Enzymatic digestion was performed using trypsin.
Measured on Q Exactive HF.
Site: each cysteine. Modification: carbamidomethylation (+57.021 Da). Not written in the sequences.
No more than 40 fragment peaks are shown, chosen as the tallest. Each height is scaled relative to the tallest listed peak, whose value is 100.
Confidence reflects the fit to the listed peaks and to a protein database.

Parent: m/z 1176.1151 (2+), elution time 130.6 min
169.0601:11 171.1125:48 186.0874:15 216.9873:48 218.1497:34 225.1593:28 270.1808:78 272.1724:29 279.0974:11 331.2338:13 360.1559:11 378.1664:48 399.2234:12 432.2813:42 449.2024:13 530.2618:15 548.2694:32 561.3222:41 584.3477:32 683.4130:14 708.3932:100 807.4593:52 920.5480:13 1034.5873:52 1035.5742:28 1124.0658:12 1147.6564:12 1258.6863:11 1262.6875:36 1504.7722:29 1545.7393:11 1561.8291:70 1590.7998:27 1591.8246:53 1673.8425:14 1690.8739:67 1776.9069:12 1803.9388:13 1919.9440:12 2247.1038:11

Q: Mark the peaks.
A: 218.1497 y2 +AK, 331.2338 y3 +I, 432.2813 y4 +T, 561.3222 y5 +E, 708.3932 y6 +F, 807.4593 y7 +V, 920.5480 y8 +L, 1034.5873 y9 +N, 1147.6564 y10 +I, 1262.6875 y11 +D, 1561.8291 y14 +GNQ, 1690.8739 y15 +E, 1803.9388 y16 +I, 171.1125 b2 +GL, 270.1808 b3 +V, 548.2694 b5 +YD, 1919.9440 b17, 1673.8425 y15-NH3, 530.2618 b5-H2O, 279.0974 int(YD), 378.1664 int(VYD)

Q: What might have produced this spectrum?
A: GLVYDIEGNQDINLVFETIAK [secure, 99%]

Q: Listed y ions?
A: y2, y3, y4, y5, y6, y7, y8, y9, y10, y11, y14, y15 and y16.

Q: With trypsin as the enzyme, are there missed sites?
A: Missed sites: 0.

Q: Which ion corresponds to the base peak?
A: At m/z 708.3932 the ion is y6, which denotes the last 6 residues (FETIAK), charge 1+.